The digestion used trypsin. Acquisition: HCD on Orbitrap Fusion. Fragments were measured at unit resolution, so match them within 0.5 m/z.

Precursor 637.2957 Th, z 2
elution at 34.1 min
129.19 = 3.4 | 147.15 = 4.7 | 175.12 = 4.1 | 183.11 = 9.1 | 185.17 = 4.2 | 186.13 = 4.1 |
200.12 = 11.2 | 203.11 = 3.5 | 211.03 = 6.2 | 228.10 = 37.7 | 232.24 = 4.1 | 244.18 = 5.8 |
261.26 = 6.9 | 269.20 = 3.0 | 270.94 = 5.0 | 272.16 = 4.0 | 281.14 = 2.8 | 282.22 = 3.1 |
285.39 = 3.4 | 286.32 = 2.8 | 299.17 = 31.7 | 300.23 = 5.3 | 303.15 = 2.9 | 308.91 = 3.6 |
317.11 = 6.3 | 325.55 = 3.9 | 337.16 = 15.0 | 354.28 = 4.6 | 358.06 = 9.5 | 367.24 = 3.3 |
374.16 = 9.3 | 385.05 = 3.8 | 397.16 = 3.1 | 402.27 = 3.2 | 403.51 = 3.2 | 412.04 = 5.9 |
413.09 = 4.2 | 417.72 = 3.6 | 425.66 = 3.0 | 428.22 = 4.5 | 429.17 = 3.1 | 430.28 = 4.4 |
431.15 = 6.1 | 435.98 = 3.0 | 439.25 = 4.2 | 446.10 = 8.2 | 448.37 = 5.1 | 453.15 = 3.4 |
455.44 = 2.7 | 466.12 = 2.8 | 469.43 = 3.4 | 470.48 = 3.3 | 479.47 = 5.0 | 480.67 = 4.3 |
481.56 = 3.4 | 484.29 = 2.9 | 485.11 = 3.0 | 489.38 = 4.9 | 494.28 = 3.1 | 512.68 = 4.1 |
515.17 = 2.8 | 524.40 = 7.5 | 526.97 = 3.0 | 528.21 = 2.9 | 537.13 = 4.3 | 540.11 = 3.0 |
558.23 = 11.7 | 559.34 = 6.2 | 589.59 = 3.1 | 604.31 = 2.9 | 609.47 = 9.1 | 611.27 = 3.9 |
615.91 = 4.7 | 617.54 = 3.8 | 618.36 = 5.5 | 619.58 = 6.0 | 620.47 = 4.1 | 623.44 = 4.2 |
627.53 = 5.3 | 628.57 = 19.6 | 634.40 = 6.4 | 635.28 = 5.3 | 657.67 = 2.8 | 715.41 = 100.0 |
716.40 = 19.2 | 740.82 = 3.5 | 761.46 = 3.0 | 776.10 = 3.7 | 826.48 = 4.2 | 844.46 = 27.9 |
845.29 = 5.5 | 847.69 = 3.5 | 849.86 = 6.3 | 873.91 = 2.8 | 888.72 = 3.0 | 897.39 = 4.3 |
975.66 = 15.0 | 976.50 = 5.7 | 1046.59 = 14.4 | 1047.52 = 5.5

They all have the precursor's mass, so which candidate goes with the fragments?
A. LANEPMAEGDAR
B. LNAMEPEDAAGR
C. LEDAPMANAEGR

Candidate B: LNAMEPEDAAGR. Number of matched b and y ions: 7 for A, 15 for B and 8 for C.

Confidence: 0.99
Annotation:
175.12	y1
200.12	a2
228.10	b2
232.24	y2
281.14	b3-H2O
282.22	b3-NH3
299.17	b3
303.15	y3
358.06	y7++
374.16	y4
402.27	a4
430.28	b4
489.38	y5
618.36	y6
628.57	precursor-H2O++
715.41	y7
716.40	y7 isotope
826.48	y8-H2O
844.46	y8
845.29	y8 isotope
975.66	y9
976.50	y9 isotope
1046.59	y10
1047.52	y10 isotope